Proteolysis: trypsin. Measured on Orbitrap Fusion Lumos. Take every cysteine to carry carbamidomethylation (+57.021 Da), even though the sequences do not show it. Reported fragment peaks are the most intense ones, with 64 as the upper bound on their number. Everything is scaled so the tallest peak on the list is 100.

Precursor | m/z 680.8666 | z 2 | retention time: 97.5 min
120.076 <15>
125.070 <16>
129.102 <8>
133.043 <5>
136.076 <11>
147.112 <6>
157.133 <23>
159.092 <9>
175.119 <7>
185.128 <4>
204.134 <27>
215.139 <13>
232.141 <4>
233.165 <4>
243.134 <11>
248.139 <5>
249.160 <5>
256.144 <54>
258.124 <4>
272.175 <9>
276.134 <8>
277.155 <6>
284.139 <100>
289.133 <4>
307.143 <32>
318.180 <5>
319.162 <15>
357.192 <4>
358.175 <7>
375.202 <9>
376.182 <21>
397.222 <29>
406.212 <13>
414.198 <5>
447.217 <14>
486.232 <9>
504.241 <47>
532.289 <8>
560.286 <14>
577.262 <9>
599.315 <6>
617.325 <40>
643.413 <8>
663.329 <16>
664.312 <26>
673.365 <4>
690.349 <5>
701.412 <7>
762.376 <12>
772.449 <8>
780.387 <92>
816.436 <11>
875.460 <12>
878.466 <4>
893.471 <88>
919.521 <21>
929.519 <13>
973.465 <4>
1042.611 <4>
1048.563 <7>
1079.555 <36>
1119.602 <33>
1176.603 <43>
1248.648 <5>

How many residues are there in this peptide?
It contains 13 residues.

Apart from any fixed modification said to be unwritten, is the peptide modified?
Yes, specifically deamidation on N11.

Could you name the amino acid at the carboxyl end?
The residue is lysine (K).

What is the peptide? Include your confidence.
AIPWIYLGAGN(deam)GK
Confidence in the match: 98%

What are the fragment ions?
- 129.102: y1-H2O
- 136.076: immonium Y
- 147.112: y1
- 157.133: a2
- 159.092: immonium W
- 185.128: b2
- 204.134: y2
- 249.160: internal IY-CO
- 256.144: internal PW-CO
- 277.155: internal IY
- 284.139: internal PW
- 319.162: y3
- 358.175: y4-H2O
- 376.182: y4
- 397.222: internal IPW
- 447.217: y5
- 504.241: y6
- 560.286: internal PWIY
- 617.325: y7
- 673.365: internal PWIYL
- 780.387: y8
- 893.471: y9
- 1079.555: y10
- 1176.603: y11

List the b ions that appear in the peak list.
b2.

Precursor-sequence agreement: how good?
0.0 ppm, based on a calculated m/z of 680.8666.

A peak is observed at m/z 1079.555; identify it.
You are looking at y10 at m/z 1079.555, which corresponds to the last 10 residues (WIYLGAGNGK), charge 1+.